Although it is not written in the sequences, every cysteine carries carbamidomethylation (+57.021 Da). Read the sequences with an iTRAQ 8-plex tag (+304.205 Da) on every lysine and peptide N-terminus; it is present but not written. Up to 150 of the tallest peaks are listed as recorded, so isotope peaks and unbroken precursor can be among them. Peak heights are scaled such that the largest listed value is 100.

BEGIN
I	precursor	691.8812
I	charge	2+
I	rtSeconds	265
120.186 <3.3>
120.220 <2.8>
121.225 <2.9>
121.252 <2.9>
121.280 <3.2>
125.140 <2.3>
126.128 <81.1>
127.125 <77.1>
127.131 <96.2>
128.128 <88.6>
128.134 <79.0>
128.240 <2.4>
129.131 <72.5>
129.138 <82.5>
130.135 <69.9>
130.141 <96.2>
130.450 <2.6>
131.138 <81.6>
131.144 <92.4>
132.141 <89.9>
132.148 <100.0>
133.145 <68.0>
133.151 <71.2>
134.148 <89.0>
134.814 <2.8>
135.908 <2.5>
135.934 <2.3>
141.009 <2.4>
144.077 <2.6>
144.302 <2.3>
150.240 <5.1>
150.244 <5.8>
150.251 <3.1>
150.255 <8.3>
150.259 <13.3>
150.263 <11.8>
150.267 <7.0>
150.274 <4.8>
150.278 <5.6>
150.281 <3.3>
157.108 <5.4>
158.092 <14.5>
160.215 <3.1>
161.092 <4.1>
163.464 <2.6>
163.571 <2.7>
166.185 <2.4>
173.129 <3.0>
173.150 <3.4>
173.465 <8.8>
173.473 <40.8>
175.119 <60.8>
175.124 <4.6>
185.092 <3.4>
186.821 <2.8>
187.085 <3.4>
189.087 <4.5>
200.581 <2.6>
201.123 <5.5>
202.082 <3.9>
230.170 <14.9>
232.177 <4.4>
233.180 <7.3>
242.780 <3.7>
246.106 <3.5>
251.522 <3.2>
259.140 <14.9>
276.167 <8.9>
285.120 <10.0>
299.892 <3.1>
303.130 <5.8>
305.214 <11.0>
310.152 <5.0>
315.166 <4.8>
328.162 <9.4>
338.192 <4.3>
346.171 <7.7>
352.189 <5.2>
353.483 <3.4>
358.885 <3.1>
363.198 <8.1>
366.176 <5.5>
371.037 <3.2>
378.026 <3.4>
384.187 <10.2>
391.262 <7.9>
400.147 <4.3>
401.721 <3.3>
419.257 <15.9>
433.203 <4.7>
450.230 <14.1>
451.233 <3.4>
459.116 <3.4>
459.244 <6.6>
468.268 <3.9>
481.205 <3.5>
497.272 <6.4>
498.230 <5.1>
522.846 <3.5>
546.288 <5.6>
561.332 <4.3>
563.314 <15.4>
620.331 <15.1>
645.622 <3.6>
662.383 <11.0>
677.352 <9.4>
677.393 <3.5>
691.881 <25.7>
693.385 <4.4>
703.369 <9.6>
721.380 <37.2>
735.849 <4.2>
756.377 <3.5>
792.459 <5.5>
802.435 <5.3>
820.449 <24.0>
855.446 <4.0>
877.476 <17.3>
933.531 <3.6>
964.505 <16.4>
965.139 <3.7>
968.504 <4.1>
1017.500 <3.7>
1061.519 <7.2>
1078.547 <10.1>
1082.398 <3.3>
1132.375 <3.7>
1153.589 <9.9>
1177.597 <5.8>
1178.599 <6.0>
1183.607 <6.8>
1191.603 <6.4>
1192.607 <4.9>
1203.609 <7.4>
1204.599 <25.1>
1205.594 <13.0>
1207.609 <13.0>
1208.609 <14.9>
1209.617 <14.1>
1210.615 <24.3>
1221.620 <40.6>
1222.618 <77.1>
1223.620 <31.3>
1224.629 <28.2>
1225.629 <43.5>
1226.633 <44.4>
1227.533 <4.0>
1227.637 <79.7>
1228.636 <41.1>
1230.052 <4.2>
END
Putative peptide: NSGGTVLSSTR (confidence 0.99)
PTMs: only the fixed ones; Elemental formula: C49[13C]7H99N18[15N]O21; Monoisotopic mass: 1381.7468 Da; Backbone bonds with an ion: 10 of 10; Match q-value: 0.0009; Protein: Congo red hypersensitive protein 2 (UTR2, P32623); Protein's organism: Saccharomyces cerevisiae; Measured neutral mass: 1381.748 Da
Explained peaks: 157.108 -> y1-H2O; 158.092 -> y1-NH3; 175.119 -> y1; 259.140 -> y2-NH3; 276.167 -> y2; 305.214 -> cleaved tag; 346.171 -> y3-NH3; 363.198 -> y3; 391.262 -> a1; 401.721 -> y8-H2O 2+; 419.257 -> b1; 433.203 -> y4-NH3; 450.230 -> y4; 451.233 -> y4 13C; 546.288 -> b3-NH3; 563.314 -> b3; 620.331 -> b4; 662.383 -> y6; 691.881 -> p 2+; 693.385 -> a5; 703.369 -> b5-H2O; 721.380 -> b5; 792.459 -> a6; 802.435 -> b6-H2O; 820.449 -> b6; 877.476 -> y9; 933.531 -> b7; 964.505 -> y10

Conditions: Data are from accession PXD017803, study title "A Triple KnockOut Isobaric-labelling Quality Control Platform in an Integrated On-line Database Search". The sample was prepared from Saccharomyces cerevisiae. The sample was digested using trypsin. Fragmentation = HCD.